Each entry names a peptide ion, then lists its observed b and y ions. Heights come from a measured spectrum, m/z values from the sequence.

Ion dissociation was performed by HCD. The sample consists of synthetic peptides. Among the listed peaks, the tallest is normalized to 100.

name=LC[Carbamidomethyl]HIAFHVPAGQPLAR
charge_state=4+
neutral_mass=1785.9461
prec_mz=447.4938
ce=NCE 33
    [175.119] 22 [y1]
    [228.650] 27 [y4(2+)]
    [246.156] 25 [y2]
    [274.122] 4 [b2]
    [359.240] 32 [y3]
    [405.235] 1 [y8(2+)]
    [411.181] 13 [b3]
    [440.218] 38 [b7(2+)]
    [456.293] 100 [y4]
    [489.753] 22 [b8(2+)]
    [524.265] 5 [b4]
    [538.279] 4 [b9(2+)]
    [538.285] 4 [b15(3+)]
    [573.797] 4 [b10(2+)]
    [595.302] 6 [b5]
    [602.308] 4 [b11(2+)]
    [641.373] 1 [y6]
    [666.338] 1 [b12(2+)]
    [712.410] 2 [y7]
    [742.370] 14 [b6]
    [809.463] 2 [y8]
    [837.438] 1 [y15(2+)]
    [879.429] 18 [b7]
    [978.498] 16 [b8]

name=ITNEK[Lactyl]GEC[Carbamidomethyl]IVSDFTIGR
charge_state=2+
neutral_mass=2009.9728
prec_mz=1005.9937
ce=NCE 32
    [175.119] 37 [y1]
    [215.139] 13 [b2]
    [232.140] 84 [y2]
    [329.182] 19 [b3]
    [345.224] 30 [y3]
    [446.272] 34 [y4]
    [458.225] 42 [b4]
    [593.341] 46 [y5]
    [658.341] 22 [b5]
    [708.367] 38 [y6]
    [709.827] 5 [b12(2+)]
    [715.362] 11 [b6]
    [795.400] 100 [y7]
    [833.885] 4 [b14(2+)]
    [844.405] 16 [b7]
    [894.468] 72 [y8]
    [918.938] 3 [b16(2+)]
    [949.452] 2 [y16(2+)]
    [1004.435] 3 [b8]
    [1117.519] 3 [b9]
    [1303.620] 1 [b11]
    [1353.647] 16 [y12]
    [1836.868] 1 [b16]

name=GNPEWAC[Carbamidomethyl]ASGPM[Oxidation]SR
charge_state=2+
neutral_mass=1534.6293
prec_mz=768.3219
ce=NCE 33
    [172.072] 38 [b2]
    [175.119] 51 [y1]
    [262.151] 14 [y2]
    [269.124] 32 [b3]
    [398.167] 35 [b4]
    [409.186] 12 [y3]
    [506.239] 30 [y4]
    [563.261] 76 [y5]
    [584.246] 21 [b5]
    [650.293] 100 [y6]
    [655.283] 21 [b6]
    [721.330] 85 [y7]

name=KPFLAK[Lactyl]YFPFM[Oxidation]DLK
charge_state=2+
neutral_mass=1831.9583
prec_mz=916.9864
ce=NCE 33
    [147.113] 76 [y1]
    [226.155] 41 [b2]
    [260.197] 71 [y2]
    [373.223] 21 [b3]
    [375.224] 12 [y3]
    [486.307] 26 [b4]
    [557.345] 24 [b5]
    [669.328] 20 [y5]
    [757.461] 21 [b6]
    [766.380] 90 [y6]
    [913.449] 33 [y7]
    [920.524] 36 [b7]
    [1067.592] 100 [b8]
    [1076.512] 44 [y8]
    [1311.714] 22 [b10]
    [1347.665] 18 [y10]

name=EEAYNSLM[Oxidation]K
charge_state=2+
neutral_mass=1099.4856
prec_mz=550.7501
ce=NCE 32
    [147.113] 70 [y1]
    [259.092] 46 [b2]
    [294.148] 52 [y2]
    [304.657] 1 [y5(2+)]
    [330.130] 15 [b3]
    [386.189] 16 [y6(2+)]
    [407.232] 22 [y3]
    [421.707] 3 [y7(2+)]
    [494.264] 54 [y4]
    [608.307] 100 [y5]
    [694.268] 1 [b6]
    [771.371] 61 [y6]
    [807.352] 2 [b7]
    [842.408] 62 [y7]
    [971.450] 5 [y8]

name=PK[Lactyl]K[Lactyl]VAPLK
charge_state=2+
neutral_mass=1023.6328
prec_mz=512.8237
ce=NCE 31
    [147.113] 100 [y1]
    [260.197] 14 [y2]
    [298.176] 41 [b2]
    [299.184] 7 [b4(2+)]
    [334.703] 14 [b5(2+)]
    [357.250] 37 [y3]
    [383.229] 24 [b6(2+)]
    [428.287] 26 [y4]
    [464.297] 2 [y7(2+)]
    [498.292] 45 [b3]
    [527.355] 5 [y5]
    [597.361] 36 [b4]
    [668.398] 32 [b5]
    [727.471] 28 [y6]
    [765.451] 2 [b6]
    [878.535] 5 [b7]
    [927.587] 20 [y7]

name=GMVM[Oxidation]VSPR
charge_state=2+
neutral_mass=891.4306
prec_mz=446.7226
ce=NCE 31
    [175.119] 100 [y1]
    [189.069] 59 [b2]
    [272.172] 31 [y2]
    [288.138] 30 [b3]
    [303.157] 21 [y5(2+)]
    [352.692] 23 [y6(2+)]
    [359.204] 38 [y3]
    [435.173] 8 [b4]
    [458.272] 73 [y4]
    [534.241] 8 [b5]
    [605.308] 66 [y5]
    [621.273] 2 [b6]
    [704.376] 41 [y6]

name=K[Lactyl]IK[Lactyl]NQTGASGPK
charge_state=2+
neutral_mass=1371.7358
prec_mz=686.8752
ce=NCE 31
    [147.113] 79 [y1]
    [244.166] 14 [y2]
    [301.187] 21 [y3]
    [314.207] 100 [b2]
    [429.240] 4 [b6(2+)]
    [457.751] 6 [b7(2+)]
    [459.256] 38 [y5]
    [514.324] 22 [b3]
    [530.275] 61 [y10(2+)]
    [586.817] 47 [y11(2+)]
    [859.427] 69 [y9]
    [1059.543] 74 [y10]
    [1172.627] 25 [y11]
    [1226.638] 4 [b11]

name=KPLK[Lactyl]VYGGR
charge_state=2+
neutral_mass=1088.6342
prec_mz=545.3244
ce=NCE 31
    [175.119] 69 [y1]
    [226.155] 19 [b2]
    [232.140] 4 [y2]
    [270.181] 2 [b4(2+)]
    [289.162] 13 [y3]
    [339.239] 7 [b3]
    [376.208] 3 [y6(2+)]
    [432.751] 3 [y7(2+)]
    [452.225] 36 [y4]
    [458.269] 1 [b8(2+)]
    [481.277] 100 [y8(2+)]
    [539.355] 12 [b4]
    [551.294] 43 [y5]
    [638.424] 4 [b5]
    [751.410] 43 [y6]
    [801.487] 2 [b6]
    [864.494] 37 [y7]
    [915.530] 6 [b8]
    [961.547] 95 [y8]

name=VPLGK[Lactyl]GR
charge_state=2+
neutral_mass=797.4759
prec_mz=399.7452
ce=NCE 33
    [175.119] 56 [y1]
    [197.128] 10 [b2]
    [232.140] 3 [y2]
    [301.685] 2 [y5(2+)]
    [310.213] 1 [b3]
    [350.211] 56 [y6(2+)]
    [367.234] 4 [b4]
    [432.257] 3 [y3]
    [489.278] 99 [y4]
    [602.362] 100 [y5]
    [699.415] 40 [y6]

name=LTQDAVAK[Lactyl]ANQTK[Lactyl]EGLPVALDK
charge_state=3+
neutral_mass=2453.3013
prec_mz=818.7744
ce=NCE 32
    [147.113] 17 [y1]
    [215.139] 9 [b2]
    [262.140] 41 [y2]
    [321.695] 10 [y6(2+)]
    [343.198] 12 [b3]
    [375.224] 18 [y3]
    [378.237] 1 [y7(2+)]
    [446.261] 32 [y4]
    [450.245] 6 [b8(2+)]
    [458.225] 11 [b4]
    [529.262] 13 [b5]
    [545.329] 2 [y5]
    [571.327] 8 [y10(2+)]
    [606.815] 2 [b11(2+)]
    [621.851] 1 [y11(2+)]
    [628.330] 17 [b6]
    [642.382] 100 [y6]
    [657.338] 2 [b12(2+)]
    [685.880] 2 [y12(2+)]
    [699.367] 7 [b7]
    [742.901] 1 [y13(2+)]
    [755.466] 5 [y7]
    [757.396] 3 [b13(2+)]
    [812.488] 44 [y8]
    [850.429] 1 [b15(2+)]
    [878.478] 2 [y15(2+)]
    [899.483] 12 [b8]
    [941.530] 50 [y9]
    [963.531] 4 [y17(2+)]
    [970.520] 11 [b9]
    [999.049] 2 [y18(2+)]
    [1040.550] 1 [b19(2+)]
    [1056.563] 1 [y19(2+)]
    [1084.563] 4 [b10]
    [1141.646] 28 [y10]
    [1154.605] 1 [b21(2+)]
    [1212.622] 4 [b11]
    [1242.694] 18 [y11]
    [1313.670] 7 [b12]
    [1370.753] 4 [y12]
    [1484.796] 1 [y13]
    [1555.833] 1 [y14]
    [1812.934] 1 [b16]

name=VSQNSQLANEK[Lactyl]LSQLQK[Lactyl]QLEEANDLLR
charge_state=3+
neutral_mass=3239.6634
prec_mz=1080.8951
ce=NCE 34
    [175.119] 100 [y1]
    [315.166] 33 [b3]
    [701.394] 46 [y6]
    [830.437] 55 [y7]
    [959.479] 37 [y8]
    [1072.563] 67 [y9]
    [1200.622] 38 [y10]
    [1400.738] 32 [y11]

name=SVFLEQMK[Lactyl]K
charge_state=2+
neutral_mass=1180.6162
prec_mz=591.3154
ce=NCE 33
    [147.113] 37 [y1]
    [187.108] 59 [b2]
    [334.176] 33 [b3]
    [347.229] 49 [y2]
    [424.731] 2 [y6(2+)]
    [447.260] 2 [b4]
    [478.269] 37 [y3]
    [498.265] 4 [y7(2+)]
    [518.263] 7 [b8(2+)]
    [576.303] 1 [b5]
    [606.328] 32 [y4]
    [735.371] 98 [y5]
    [848.455] 73 [y6]
    [995.523] 100 [y7]
    [1035.518] 4 [b8]